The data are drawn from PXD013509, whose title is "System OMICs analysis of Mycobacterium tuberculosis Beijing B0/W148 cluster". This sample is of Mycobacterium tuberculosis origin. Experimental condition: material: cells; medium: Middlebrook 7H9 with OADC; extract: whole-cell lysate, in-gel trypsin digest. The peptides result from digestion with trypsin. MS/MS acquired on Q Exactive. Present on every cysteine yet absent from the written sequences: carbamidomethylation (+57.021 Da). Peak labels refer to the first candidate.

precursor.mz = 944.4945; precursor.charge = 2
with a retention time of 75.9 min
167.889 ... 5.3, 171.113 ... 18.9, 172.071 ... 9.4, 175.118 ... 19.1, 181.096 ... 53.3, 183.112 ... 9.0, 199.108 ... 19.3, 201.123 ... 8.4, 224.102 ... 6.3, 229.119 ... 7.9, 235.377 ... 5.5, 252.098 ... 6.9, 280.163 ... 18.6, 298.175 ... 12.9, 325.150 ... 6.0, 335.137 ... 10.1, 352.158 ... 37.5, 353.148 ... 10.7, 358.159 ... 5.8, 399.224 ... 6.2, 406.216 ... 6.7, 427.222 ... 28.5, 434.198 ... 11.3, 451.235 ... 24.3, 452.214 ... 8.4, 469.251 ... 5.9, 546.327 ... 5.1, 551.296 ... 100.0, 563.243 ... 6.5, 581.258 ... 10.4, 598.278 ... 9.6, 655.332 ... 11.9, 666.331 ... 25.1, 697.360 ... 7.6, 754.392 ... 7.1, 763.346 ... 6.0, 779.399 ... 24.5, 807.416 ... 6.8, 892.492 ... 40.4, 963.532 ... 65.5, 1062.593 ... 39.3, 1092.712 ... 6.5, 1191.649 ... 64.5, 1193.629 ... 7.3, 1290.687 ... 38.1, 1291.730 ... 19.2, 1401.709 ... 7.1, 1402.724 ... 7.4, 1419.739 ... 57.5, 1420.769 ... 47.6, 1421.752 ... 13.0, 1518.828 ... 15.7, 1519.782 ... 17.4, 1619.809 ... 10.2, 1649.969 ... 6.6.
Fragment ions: 175.118 (y1), 551.296 (y5), 666.331 (y6), 779.399 (y7), 892.492 (y8), 963.532 (y9), 1062.593 (y10), 1191.649 (y11), 1290.687 (y12), 1419.739 (y13), 1518.828 (y14), 172.071 (b2), 598.278 (b6), 697.360 (b7), 1402.724 (y13-NH3), 252.098 (b3-NH3), 352.158 (b4-H2O), 353.148 (b4-NH3), 451.235 (b5-H2O), 452.214 (b5-NH3), 581.258 (b6-NH3), 171.113 (int. VA), 181.096 (int. PT-H2O), 183.112 (int. TV-H2O), 199.108 (int. PT), 201.123 (int. TV), 229.119 (int. VE), 280.163 (int. PTV-H2O), 298.175 (int. PTV), 358.159 (int. EVE), 399.224 (int. VEVA), 427.222 (int. PTVE), 655.332 (int. PTVEVE)
Leading candidate: GNPTVEVEVALIDGTFAR - 0.99
Mods: none; Mass error: +0.3 ppm; Share of listed intensity explained: 79%; Bond coverage: 12 of 17; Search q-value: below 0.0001; Source protein: Enolase (eno, P9WNL1); Species: Mycobacterium tuberculosis; Neutral mass: 1886.974 Da